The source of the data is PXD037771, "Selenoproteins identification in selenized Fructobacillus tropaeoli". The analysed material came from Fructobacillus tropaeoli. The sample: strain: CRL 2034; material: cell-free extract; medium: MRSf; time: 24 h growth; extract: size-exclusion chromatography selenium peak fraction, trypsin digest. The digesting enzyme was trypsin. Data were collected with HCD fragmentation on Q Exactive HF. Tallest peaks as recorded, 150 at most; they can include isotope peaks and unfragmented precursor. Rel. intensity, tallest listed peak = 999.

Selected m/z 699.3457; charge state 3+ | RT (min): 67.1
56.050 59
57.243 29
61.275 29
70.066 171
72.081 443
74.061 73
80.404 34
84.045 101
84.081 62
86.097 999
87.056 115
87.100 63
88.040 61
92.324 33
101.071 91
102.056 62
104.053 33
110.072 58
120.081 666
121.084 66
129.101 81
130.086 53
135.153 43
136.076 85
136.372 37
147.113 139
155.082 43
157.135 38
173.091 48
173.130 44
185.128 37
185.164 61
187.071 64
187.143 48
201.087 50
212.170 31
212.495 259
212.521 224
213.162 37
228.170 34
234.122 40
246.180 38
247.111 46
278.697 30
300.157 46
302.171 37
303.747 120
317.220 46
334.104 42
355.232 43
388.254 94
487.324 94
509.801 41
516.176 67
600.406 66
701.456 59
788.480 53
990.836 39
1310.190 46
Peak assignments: 72.081 immonium V, 74.061 y(1)++, 84.045 immonium E-H2O, 84.081 immonium K-NH3, 86.097 immonium L/I, 87.056 immonium N, 87.100 immonium L/I isotope, 88.040 immonium D, 102.056 a(1), 104.053 immonium M, 120.081 immonium F, 121.084 immonium F isotope, 129.101 y(1)-H2O, 130.086 y(1)-NH3, 147.113 y(1), 157.135 internal-LA-CO, 173.091 a(2), 185.128 internal-LA, 185.164 internal-VL-CO, 187.071 internal-AD, 201.087 b(2), 213.162 internal-VL, 228.170 y(2)-H2O, 246.180 y(2), 247.111 internal-M(ox)V, 300.157 internal-LAD, 302.171 internal-STI, 317.220 y(3), 355.232 internal-IVAA, 388.254 y(4), 487.324 y(5), 516.176 b(5)-H2O, 600.406 y(6), 701.456 y(7), 788.480 y(8)
Sequence: EAADM(ox)VLADDNFSTIVAAVK (0.90)
Formula: C90H146N22O33S
Monoisotopic mass: 2095.0143 Da
Mass error: +0.4 ppm
Intensity explained: 71%
Cleavages seen: 9 of 19
Protein match: P-type Ca(2+) transporter (pacL, A0A3F3H4F5)
Protein's organism: Fructobacillus tropaeoli
Precursor neutral mass: 2095.015 Da